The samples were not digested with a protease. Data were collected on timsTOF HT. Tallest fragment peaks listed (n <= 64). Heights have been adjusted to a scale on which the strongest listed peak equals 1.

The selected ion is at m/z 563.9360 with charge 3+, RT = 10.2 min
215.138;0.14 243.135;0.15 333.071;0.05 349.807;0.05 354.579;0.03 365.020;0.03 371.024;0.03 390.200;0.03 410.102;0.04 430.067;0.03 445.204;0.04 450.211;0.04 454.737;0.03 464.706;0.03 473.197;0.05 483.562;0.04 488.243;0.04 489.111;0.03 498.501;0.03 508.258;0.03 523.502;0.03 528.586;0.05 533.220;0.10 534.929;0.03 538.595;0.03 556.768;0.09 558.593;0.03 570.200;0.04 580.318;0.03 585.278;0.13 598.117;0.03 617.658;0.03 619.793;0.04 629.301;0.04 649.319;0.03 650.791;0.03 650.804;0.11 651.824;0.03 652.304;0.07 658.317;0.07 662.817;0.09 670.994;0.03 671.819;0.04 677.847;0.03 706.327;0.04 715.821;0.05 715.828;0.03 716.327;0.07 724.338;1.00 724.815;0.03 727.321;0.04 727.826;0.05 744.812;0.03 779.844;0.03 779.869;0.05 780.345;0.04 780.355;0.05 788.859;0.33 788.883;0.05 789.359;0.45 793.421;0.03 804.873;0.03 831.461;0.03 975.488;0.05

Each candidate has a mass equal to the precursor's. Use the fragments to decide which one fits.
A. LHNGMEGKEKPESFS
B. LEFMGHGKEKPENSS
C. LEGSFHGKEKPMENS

B, that is, LEFMGHGKEKPENSS. Totals of matched b and y ions: 1 for A, 10 for B and 4 for C.

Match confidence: almost certain, 99%
Marked peaks: 724.338: y13++, 789.359: y14++ isotope, 788.859: y14++, 243.135: b2, 215.138: a2, 585.278: y11++, 650.804: y12++, 533.220: y5, 556.768: y10++, 716.327: y13-NH3++ isotope, 975.488: y9, 715.821: y13-NH3++, 473.197: int FMGH, 488.243: y9++, 780.345: y14-NH3++, 779.844: y14-H2O++, 390.200: b3